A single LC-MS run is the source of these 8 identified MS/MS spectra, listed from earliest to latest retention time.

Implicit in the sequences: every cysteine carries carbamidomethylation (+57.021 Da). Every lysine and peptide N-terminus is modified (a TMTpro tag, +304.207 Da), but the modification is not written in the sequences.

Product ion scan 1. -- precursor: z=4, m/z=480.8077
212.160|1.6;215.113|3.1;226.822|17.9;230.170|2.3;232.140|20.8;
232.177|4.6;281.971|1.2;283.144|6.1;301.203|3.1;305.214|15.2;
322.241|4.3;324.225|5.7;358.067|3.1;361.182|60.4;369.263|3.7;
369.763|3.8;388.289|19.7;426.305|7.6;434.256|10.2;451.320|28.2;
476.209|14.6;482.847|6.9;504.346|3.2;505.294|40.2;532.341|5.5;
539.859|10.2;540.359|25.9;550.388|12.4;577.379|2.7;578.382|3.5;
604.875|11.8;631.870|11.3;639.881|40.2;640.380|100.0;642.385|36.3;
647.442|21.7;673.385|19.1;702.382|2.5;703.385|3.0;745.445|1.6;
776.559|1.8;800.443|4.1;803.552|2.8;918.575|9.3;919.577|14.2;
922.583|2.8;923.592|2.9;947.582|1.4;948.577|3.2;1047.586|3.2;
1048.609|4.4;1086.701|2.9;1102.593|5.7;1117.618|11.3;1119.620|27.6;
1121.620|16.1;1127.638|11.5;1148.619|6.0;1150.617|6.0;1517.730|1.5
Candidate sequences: {"EAPAPAKPVK": 0.99}
Ion assignments:
212.160|1.6 "unassigned";215.113|3.1 "unassigned";226.822|17.9 "unassigned";230.170|2.3 "unassigned";232.140|20.8 "unassigned";
232.177|4.6 "unassigned";281.971|1.2 "unassigned";283.144|6.1 "unassigned";301.203|3.1 "unassigned";305.214|15.2 "whole tag";
322.241|4.3 "unassigned";324.225|5.7 "y3²⁺";358.067|3.1 "unassigned";361.182|60.4 "unassigned";369.263|3.7 "unassigned";
369.763|3.8 "unassigned";388.289|19.7 "unassigned";426.305|7.6 "unassigned";434.256|10.2 "b1";451.320|28.2 "y1";
476.209|14.6 "unassigned";482.847|6.9 "unassigned";504.346|3.2 "unassigned";505.294|40.2 "b2";532.341|5.5 "unassigned";
539.859|10.2 "unassigned";540.359|25.9 "unassigned";550.388|12.4 "y2";577.379|2.7 "unassigned";578.382|3.5 "unassigned";
604.875|11.8 "unassigned";631.870|11.3 "unassigned";639.881|40.2 "unassigned";640.380|100.0 "unassigned";642.385|36.3 "unassigned";
647.442|21.7 "y3";673.385|19.1 "b4";702.382|2.5 "unassigned";703.385|3.0 "unassigned";745.445|1.6 "unassigned";
776.559|1.8 "unassigned";800.443|4.1 "unassigned";803.552|2.8 "unassigned";918.575|9.3 "unassigned";919.577|14.2 "unassigned";
922.583|2.8 "unassigned";923.592|2.9 "unassigned";947.582|1.4 "unassigned";948.577|3.2 "unassigned";1047.586|3.2 "unassigned";
1048.609|4.4 "unassigned";1086.701|2.9 "unassigned";1102.593|5.7 "unassigned";1117.618|11.3 "unassigned";1119.620|27.6 "unassigned";
1121.620|16.1 "unassigned";1127.638|11.5 "unassigned";1148.619|6.0 "unassigned";1150.617|6.0 "unassigned";1517.730|1.5 "unassigned"

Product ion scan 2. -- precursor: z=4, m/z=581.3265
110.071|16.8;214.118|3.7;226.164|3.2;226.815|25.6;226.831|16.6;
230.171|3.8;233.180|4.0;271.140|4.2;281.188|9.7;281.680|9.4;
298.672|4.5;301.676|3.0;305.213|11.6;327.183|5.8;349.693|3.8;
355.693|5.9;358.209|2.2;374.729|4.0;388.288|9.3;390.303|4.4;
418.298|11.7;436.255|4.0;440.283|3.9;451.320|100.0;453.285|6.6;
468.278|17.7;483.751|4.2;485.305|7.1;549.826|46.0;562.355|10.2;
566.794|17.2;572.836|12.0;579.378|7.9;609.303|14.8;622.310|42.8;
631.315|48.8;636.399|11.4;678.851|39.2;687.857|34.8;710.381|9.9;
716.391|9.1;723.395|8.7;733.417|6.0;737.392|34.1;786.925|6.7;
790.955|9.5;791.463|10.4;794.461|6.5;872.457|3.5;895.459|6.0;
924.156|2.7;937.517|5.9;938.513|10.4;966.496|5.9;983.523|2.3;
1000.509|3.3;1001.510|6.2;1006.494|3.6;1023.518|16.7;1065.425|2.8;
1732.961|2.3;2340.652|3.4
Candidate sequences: {"YQGGANAGHTLVVNGQK": 0.99}
Ion assignments:
110.071|16.8 "immonium H";214.118|3.7 "internal VN";226.164|3.2 "y1²⁺";226.815|25.6 "unassigned";226.831|16.6 "unassigned";
230.171|3.8 "unassigned";233.180|4.0 "unassigned";271.140|4.2 "internal VNG";281.188|9.7 "unassigned";281.680|9.4 "y2-NH3²⁺";
298.672|4.5 "unassigned";301.676|3.0 "unassigned";305.213|11.6 "whole tag";327.183|5.8 "unassigned";349.693|3.8 "unassigned";
355.693|5.9 "unassigned";358.209|2.2 "unassigned";374.729|4.0 "unassigned";388.288|9.3 "unassigned";390.303|4.4 "unassigned";
418.298|11.7 "unassigned";436.255|4.0 "unassigned";440.283|3.9 "a1";451.320|100.0 "y1";453.285|6.6 "unassigned";
468.278|17.7 "b1";483.751|4.2 "unassigned";485.305|7.1 "unassigned";549.826|46.0 "unassigned";562.355|10.2 "y2-NH3";
566.794|17.2 "unassigned";572.836|12.0 "unassigned";579.378|7.9 "y2";609.303|14.8 "unassigned";622.310|42.8 "b10-H2O²⁺";
631.315|48.8 "b10²⁺";636.399|11.4 "y3";678.851|39.2 "b11-H2O²⁺";687.857|34.8 "b11²⁺";710.381|9.9 "b4";
716.391|9.1 "unassigned";723.395|8.7 "unassigned";733.417|6.0 "y4-NH3";737.392|34.1 "b12²⁺";786.925|6.7 "b13²⁺";
790.955|9.5 "unassigned";791.463|10.4 "unassigned";794.461|6.5 "unassigned";872.457|3.5 "b15²⁺";895.459|6.0 "b6";
924.156|2.7 "unassigned";937.517|5.9 "unassigned";938.513|10.4 "unassigned";966.496|5.9 "b7";983.523|2.3 "unassigned";
1000.509|3.3 "unassigned";1001.510|6.2 "unassigned";1006.494|3.6 "b8-NH3";1023.518|16.7 "b8";1065.425|2.8 "unassigned";
1732.961|2.3 "unassigned";2340.652|3.4 "unassigned"

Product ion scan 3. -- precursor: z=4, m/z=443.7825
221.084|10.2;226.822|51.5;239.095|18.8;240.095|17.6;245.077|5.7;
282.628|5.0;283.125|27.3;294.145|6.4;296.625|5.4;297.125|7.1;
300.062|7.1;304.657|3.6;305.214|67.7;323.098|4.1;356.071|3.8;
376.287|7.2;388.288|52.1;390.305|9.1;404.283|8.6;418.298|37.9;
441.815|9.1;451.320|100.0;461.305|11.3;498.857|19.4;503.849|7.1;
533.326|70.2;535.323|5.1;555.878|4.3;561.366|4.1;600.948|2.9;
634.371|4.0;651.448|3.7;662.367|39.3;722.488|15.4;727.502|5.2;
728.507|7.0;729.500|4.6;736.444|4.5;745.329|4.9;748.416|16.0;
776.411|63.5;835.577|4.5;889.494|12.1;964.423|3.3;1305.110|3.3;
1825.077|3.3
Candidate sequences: {"LDENLKK": 0.99}
Ion assignments:
221.084|10.2 "unassigned";226.822|51.5 "unassigned";239.095|18.8 "unassigned";240.095|17.6 "unassigned";245.077|5.7 "internal DE";
282.628|5.0 "unassigned";283.125|27.3 "unassigned";294.145|6.4 "unassigned";296.625|5.4 "unassigned";297.125|7.1 "unassigned";
300.062|7.1 "unassigned";304.657|3.6 "unassigned";305.214|67.7 "whole tag";323.098|4.1 "unassigned";356.071|3.8 "unassigned";
376.287|7.2 "unassigned";388.288|52.1 "unassigned";390.305|9.1 "a1";404.283|8.6 "unassigned";418.298|37.9 "b1";
441.815|9.1 "unassigned";451.320|100.0 "y1";461.305|11.3 "unassigned";498.857|19.4 "y3²⁺";503.849|7.1 "unassigned";
533.326|70.2 "b2";535.323|5.1 "unassigned";555.878|4.3 "y4²⁺";561.366|4.1 "unassigned";600.948|2.9 "unassigned";
634.371|4.0 "a3";651.448|3.7 "unassigned";662.367|39.3 "b3";722.488|15.4 "unassigned";727.502|5.2 "unassigned";
728.507|7.0 "unassigned";729.500|4.6 "unassigned";736.444|4.5 "unassigned";745.329|4.9 "unassigned";748.416|16.0 "a4";
776.411|63.5 "b4";835.577|4.5 "unassigned";889.494|12.1 "b5";964.423|3.3 "unassigned";1305.110|3.3 "unassigned";
1825.077|3.3 "unassigned"

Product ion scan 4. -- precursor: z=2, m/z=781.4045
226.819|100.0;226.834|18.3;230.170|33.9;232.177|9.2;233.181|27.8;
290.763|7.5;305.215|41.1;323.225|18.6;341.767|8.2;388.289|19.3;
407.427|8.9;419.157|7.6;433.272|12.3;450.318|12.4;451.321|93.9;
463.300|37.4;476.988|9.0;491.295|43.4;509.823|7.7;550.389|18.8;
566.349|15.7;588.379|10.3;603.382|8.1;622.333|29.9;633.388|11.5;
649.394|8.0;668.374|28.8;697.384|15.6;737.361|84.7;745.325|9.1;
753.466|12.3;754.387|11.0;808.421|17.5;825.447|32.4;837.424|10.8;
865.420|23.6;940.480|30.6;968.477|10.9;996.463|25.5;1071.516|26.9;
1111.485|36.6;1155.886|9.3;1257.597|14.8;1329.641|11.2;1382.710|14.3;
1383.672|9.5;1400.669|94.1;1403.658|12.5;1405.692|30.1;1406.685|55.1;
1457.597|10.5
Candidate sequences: {"WMDQMDK": 0.99}
Ion assignments:
226.819|100.0 "unassigned";226.834|18.3 "unassigned";230.170|33.9 "unassigned";232.177|9.2 "unassigned";233.181|27.8 "unassigned";
290.763|7.5 "unassigned";305.215|41.1 "whole tag";323.225|18.6 "unassigned";341.767|8.2 "unassigned";388.289|19.3 "unassigned";
407.427|8.9 "unassigned";419.157|7.6 "unassigned";433.272|12.3 "unassigned";450.318|12.4 "unassigned";451.321|93.9 "y1";
463.300|37.4 "a1";476.988|9.0 "unassigned";491.295|43.4 "b1";509.823|7.7 "unassigned";550.389|18.8 "unassigned";
566.349|15.7 "y2";588.379|10.3 "unassigned";603.382|8.1 "unassigned";622.333|29.9 "b2";633.388|11.5 "unassigned";
649.394|8.0 "unassigned";668.374|28.8 "unassigned";697.384|15.6 "y3";737.361|84.7 "b3";745.325|9.1 "unassigned";
753.466|12.3 "unassigned";754.387|11.0 "unassigned";808.421|17.5 "y4-NH3";825.447|32.4 "y4";837.424|10.8 "a4";
865.420|23.6 "b4";940.480|30.6 "y5";968.477|10.9 "unassigned";996.463|25.5 "b5";1071.516|26.9 "y6";
1111.485|36.6 "b6";1155.886|9.3 "unassigned";1257.597|14.8 "unassigned";1329.641|11.2 "unassigned";1382.710|14.3 "unassigned";
1383.672|9.5 "unassigned";1400.669|94.1 "unassigned";1403.658|12.5 "unassigned";1405.692|30.1 "unassigned";1406.685|55.1 "unassigned";
1457.597|10.5 "unassigned"

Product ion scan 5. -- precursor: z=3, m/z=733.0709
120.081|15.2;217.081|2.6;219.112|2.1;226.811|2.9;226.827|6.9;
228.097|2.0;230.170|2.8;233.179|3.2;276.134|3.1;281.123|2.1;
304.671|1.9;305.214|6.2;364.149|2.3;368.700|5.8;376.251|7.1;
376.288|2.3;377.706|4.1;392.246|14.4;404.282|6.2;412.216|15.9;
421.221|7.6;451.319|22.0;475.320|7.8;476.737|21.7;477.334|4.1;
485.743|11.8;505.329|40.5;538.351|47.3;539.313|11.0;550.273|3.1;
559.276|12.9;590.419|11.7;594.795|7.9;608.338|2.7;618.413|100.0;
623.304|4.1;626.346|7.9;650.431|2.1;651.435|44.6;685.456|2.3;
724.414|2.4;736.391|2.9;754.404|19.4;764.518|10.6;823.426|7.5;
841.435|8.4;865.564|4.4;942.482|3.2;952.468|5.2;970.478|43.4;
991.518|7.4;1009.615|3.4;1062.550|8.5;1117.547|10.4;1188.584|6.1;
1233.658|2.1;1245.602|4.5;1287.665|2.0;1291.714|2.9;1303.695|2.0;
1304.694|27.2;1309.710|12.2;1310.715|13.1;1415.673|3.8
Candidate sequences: {"AYSQSEFAGSTILSK": 0.99}
Ion assignments:
120.081|15.2 "immonium F";217.081|2.6 "internal SE";219.112|2.1 "internal FA";226.811|2.9 "unassigned";226.827|6.9 "unassigned";
228.097|2.0 "unassigned";230.170|2.8 "unassigned";233.179|3.2 "unassigned";276.134|3.1 "internal FAG";281.123|2.1 "unassigned";
304.671|1.9 "unassigned";305.214|6.2 "whole tag";364.149|2.3 "internal SEF";368.700|5.8 "unassigned";376.251|7.1 "b1";
376.288|2.3 "unassigned";377.706|4.1 "unassigned";392.246|14.4 "unassigned";404.282|6.2 "unassigned";412.216|15.9 "unassigned";
421.221|7.6 "unassigned";451.319|22.0 "y1";475.320|7.8 "unassigned";476.737|21.7 "unassigned";477.334|4.1 "unassigned";
485.743|11.8 "unassigned";505.329|40.5 "unassigned";538.351|47.3 "y2";539.313|11.0 "b2";550.273|3.1 "unassigned";
559.276|12.9 "unassigned";590.419|11.7 "unassigned";594.795|7.9 "unassigned";608.338|2.7 "b3-H2O";618.413|100.0 "unassigned";
623.304|4.1 "unassigned";626.346|7.9 "b3";650.431|2.1 "unassigned";651.435|44.6 "y3";685.456|2.3 "unassigned";
724.414|2.4 "unassigned";736.391|2.9 "b4-H2O";754.404|19.4 "b4";764.518|10.6 "y4";823.426|7.5 "b5-H2O";
841.435|8.4 "b5";865.564|4.4 "y5";942.482|3.2 "a6";952.468|5.2 "b6-H2O";970.478|43.4 "b6";
991.518|7.4 "unassigned";1009.615|3.4 "y7";1062.550|8.5 "unassigned";1117.547|10.4 "b7";1188.584|6.1 "b8";
1233.658|2.1 "unassigned";1245.602|4.5 "b9";1287.665|2.0 "unassigned";1291.714|2.9 "unassigned";1303.695|2.0 "unassigned";
1304.694|27.2 "unassigned";1309.710|12.2 "unassigned";1310.715|13.1 "unassigned";1415.673|3.8 "b11-H2O"

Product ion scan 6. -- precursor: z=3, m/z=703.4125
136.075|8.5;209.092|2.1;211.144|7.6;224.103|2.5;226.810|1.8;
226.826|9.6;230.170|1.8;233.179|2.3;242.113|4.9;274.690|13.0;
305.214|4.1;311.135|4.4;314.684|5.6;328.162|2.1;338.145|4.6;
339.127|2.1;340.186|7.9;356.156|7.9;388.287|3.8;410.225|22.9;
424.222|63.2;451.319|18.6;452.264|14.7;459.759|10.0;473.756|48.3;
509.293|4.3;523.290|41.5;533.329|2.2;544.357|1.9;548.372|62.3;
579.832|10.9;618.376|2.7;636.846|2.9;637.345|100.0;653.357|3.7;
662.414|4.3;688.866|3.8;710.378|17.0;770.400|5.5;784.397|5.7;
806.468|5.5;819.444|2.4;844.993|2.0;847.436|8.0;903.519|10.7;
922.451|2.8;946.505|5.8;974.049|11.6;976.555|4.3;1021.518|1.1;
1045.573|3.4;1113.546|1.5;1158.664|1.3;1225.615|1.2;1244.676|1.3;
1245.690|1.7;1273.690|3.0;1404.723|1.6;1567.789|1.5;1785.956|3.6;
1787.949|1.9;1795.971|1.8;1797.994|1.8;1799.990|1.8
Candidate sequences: {"DIMEEVGFKK": 0.90}
Ion assignments:
136.075|8.5 "unassigned";209.092|2.1 "unassigned";211.144|7.6 "unassigned";224.103|2.5 "unassigned";226.810|1.8 "unassigned";
226.826|9.6 "unassigned";230.170|1.8 "unassigned";233.179|2.3 "unassigned";242.113|4.9 "unassigned";274.690|13.0 "unassigned";
305.214|4.1 "whole tag";311.135|4.4 "unassigned";314.684|5.6 "unassigned";328.162|2.1 "unassigned";338.145|4.6 "unassigned";
339.127|2.1 "unassigned";340.186|7.9 "unassigned";356.156|7.9 "unassigned";388.287|3.8 "unassigned";410.225|22.9 "unassigned";
424.222|63.2 "unassigned";451.319|18.6 "y1";452.264|14.7 "unassigned";459.759|10.0 "unassigned";473.756|48.3 "unassigned";
509.293|4.3 "unassigned";523.290|41.5 "unassigned";533.329|2.2 "b2";544.357|1.9 "y4²⁺";548.372|62.3 "unassigned";
579.832|10.9 "unassigned";618.376|2.7 "unassigned";636.846|2.9 "unassigned";637.345|100.0 "unassigned";653.357|3.7 "unassigned";
662.414|4.3 "unassigned";688.866|3.8 "unassigned";710.378|17.0 "unassigned";770.400|5.5 "unassigned";784.397|5.7 "unassigned";
806.468|5.5 "unassigned";819.444|2.4 "unassigned";844.993|2.0 "y9²⁺";847.436|8.0 "unassigned";903.519|10.7 "unassigned";
922.451|2.8 "b5";946.505|5.8 "unassigned";974.049|11.6 "unassigned";976.555|4.3 "unassigned";1021.518|1.1 "b6";
1045.573|3.4 "unassigned";1113.546|1.5 "unassigned";1158.664|1.3 "unassigned";1225.615|1.2 "b8";1244.676|1.3 "unassigned";
1245.690|1.7 "unassigned";1273.690|3.0 "unassigned";1404.723|1.6 "unassigned";1567.789|1.5 "unassigned";1785.956|3.6 "unassigned";
1787.949|1.9 "unassigned";1795.971|1.8 "unassigned";1797.994|1.8 "unassigned";1799.990|1.8 "unassigned"
Probably co-isolated: GQYGHVVIDMYPLEPGSNPK/4 at m/z 703.13, with 548.372 is y2, 653.357 is b3, 662.414 is y3, 710.378 is b4, 806.468 is y5, 847.436 is b5, 903.519 is y6, 946.505 is b6, 1045.573 is b7, 1158.664 is b8, 1273.690 is b9, 1404.723 is b10, 1567.789 is b11

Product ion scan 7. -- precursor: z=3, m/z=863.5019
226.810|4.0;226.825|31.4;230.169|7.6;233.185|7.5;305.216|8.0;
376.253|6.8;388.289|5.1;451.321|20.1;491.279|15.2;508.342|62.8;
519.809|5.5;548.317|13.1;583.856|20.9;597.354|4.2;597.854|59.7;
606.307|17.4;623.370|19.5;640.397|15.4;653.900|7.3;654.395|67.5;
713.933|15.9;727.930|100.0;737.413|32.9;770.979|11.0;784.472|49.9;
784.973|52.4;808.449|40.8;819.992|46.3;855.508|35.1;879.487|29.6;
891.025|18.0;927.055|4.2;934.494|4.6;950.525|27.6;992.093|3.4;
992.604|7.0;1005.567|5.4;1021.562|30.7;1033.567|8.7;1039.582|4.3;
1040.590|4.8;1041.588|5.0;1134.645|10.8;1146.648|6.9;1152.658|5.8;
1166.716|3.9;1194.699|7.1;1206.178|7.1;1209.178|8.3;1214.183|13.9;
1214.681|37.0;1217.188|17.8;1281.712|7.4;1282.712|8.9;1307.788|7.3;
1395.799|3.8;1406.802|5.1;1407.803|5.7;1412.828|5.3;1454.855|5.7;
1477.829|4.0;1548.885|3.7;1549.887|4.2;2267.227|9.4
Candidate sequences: {"ADDKGVIFIAAAANDGK": 0.99}
Ion assignments:
226.810|4.0 "unassigned";226.825|31.4 "unassigned";230.169|7.6 "unassigned";233.185|7.5 "unassigned";305.216|8.0 "whole tag";
376.253|6.8 "b1";388.289|5.1 "unassigned";451.321|20.1 "y1";491.279|15.2 "b2";508.342|62.8 "y2";
519.809|5.5 "b4²⁺";548.317|13.1 "b5²⁺";583.856|20.9 "unassigned";597.354|4.2 "unassigned";597.854|59.7 "b6²⁺";
606.307|17.4 "b3";623.370|19.5 "y3";640.397|15.4 "unassigned";653.900|7.3 "unassigned";654.395|67.5 "b7²⁺";
713.933|15.9 "unassigned";727.930|100.0 "b8²⁺";737.413|32.9 "y4";770.979|11.0 "unassigned";784.472|49.9 "b9²⁺";
784.973|52.4 "b9²⁺ isotope";808.449|40.8 "y5";819.992|46.3 "b10²⁺";855.508|35.1 "b11²⁺";879.487|29.6 "y6";
891.025|18.0 "b12²⁺";927.055|4.2 "unassigned";934.494|4.6 "unassigned";950.525|27.6 "y7";992.093|3.4 "y14²⁺";
992.604|7.0 "unassigned";1005.567|5.4 "unassigned";1021.562|30.7 "y8";1033.567|8.7 "unassigned";1039.582|4.3 "unassigned";
1040.590|4.8 "unassigned";1041.588|5.0 "unassigned";1134.645|10.8 "y9";1146.648|6.9 "unassigned";1152.658|5.8 "unassigned";
1166.716|3.9 "unassigned";1194.699|7.1 "b6";1206.178|7.1 "unassigned";1209.178|8.3 "unassigned";1214.183|13.9 "unassigned";
1214.681|37.0 "unassigned";1217.188|17.8 "unassigned";1281.712|7.4 "y10";1282.712|8.9 "y10 isotope";1307.788|7.3 "b7";
1395.799|3.8 "unassigned";1406.802|5.1 "unassigned";1407.803|5.7 "unassigned";1412.828|5.3 "unassigned";1454.855|5.7 "b8";
1477.829|4.0 "unassigned";1548.885|3.7 "unassigned";1549.887|4.2 "unassigned";2267.227|9.4 "unassigned"

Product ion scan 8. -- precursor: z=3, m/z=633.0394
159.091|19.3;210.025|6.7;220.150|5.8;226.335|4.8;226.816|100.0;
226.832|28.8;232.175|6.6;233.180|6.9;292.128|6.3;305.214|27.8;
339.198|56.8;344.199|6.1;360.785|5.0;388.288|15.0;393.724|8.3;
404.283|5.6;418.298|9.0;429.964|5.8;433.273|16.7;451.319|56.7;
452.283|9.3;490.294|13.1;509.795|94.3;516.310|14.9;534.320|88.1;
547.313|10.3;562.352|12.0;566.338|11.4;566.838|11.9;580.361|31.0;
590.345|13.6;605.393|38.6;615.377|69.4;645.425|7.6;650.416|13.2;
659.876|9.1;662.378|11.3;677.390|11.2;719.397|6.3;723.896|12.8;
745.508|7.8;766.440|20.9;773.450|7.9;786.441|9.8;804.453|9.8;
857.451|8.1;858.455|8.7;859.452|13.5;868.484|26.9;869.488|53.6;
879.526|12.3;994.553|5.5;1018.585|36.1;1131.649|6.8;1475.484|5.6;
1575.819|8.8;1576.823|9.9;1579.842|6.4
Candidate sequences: {"RTDIIDIWEK": 0.99}
Ion assignments:
159.091|19.3 "immonium W";210.025|6.7 "unassigned";220.150|5.8 "unassigned";226.335|4.8 "unassigned";226.816|100.0 "unassigned";
226.832|28.8 "unassigned";232.175|6.6 "unassigned";233.180|6.9 "unassigned";292.128|6.3 "unassigned";305.214|27.8 "whole tag";
339.198|56.8 "b3²⁺";344.199|6.1 "unassigned";360.785|5.0 "unassigned";388.288|15.0 "unassigned";393.724|8.3 "unassigned";
404.283|5.6 "unassigned";418.298|9.0 "unassigned";429.964|5.8 "unassigned";433.273|16.7 "unassigned";451.319|56.7 "y1";
452.283|9.3 "b5²⁺";490.294|13.1 "unassigned";509.795|94.3 "b6²⁺";516.310|14.9 "unassigned";534.320|88.1 "unassigned";
547.313|10.3 "unassigned";562.352|12.0 "y2-H2O";566.338|11.4 "b7²⁺";566.838|11.9 "b7²⁺ isotope";580.361|31.0 "y2";
590.345|13.6 "unassigned";605.393|38.6 "unassigned";615.377|69.4 "unassigned";645.425|7.6 "unassigned";650.416|13.2 "unassigned";
659.876|9.1 "unassigned";662.378|11.3 "unassigned";677.390|11.2 "b3";719.397|6.3 "unassigned";723.896|12.8 "b9²⁺";
745.508|7.8 "unassigned";766.440|20.9 "y3";773.450|7.9 "b4-NH3";786.441|9.8 "unassigned";804.453|9.8 "unassigned";
857.451|8.1 "unassigned";858.455|8.7 "unassigned";859.452|13.5 "unassigned";868.484|26.9 "unassigned";869.488|53.6 "unassigned";
879.526|12.3 "y4";994.553|5.5 "y5";1018.585|36.1 "b6";1131.649|6.8 "unassigned";1475.484|5.6 "unassigned";
1575.819|8.8 "unassigned";1576.823|9.9 "unassigned";1579.842|6.4 "unassigned"

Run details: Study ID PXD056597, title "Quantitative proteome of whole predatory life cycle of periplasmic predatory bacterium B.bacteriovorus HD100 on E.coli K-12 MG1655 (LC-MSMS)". Species sampled: Bdellovibrio bacteriovorus HD100. Proteolysis was carried out with trypsin. Note that the instrument was Orbitrap Fusion Lumos.